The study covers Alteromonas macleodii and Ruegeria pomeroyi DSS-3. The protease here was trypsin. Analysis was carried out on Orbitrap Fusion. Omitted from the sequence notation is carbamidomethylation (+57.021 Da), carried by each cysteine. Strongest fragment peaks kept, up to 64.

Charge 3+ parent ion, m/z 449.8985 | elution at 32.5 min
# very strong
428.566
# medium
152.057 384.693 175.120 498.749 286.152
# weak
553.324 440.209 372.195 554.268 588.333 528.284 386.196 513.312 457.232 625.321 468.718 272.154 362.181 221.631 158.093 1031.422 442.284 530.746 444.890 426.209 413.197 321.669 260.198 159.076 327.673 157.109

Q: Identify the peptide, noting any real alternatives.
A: RREEAEAAM[Oxidation]IR
Assignment confidence: 99%
Lower-ranked matches: none found

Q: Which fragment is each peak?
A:
| m/z | ion |
|---|---|
| 157.109 | b2++ |
| 158.093 | y1-NH3+ |
| 175.120 | y1+ |
| 221.631 | b3++ |
| 286.152 | b4++ |
| 321.669 | b5++ |
| 386.196 | b6++ |
| 413.197 | b7-NH3++ |
| 428.566 | precursor-CH4SO+++ |
| 457.232 | b8++ |
| 530.746 | b9++ |
| 554.268 | b4-NH3+ |

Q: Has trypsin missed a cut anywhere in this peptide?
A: The peptide has 2, after R1 and R2.

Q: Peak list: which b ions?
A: b2, b3, b4, b5, b6, b8 and b9.

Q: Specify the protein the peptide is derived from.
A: Transcriptional regulator, GntR family (SPO0762, Q5LVE0, Ruegeria pomeroyi), residues 189 to 199.

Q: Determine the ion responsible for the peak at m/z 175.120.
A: The peak at m/z 175.120 is the ion y1+, which here means the last residue (R), charge 1+.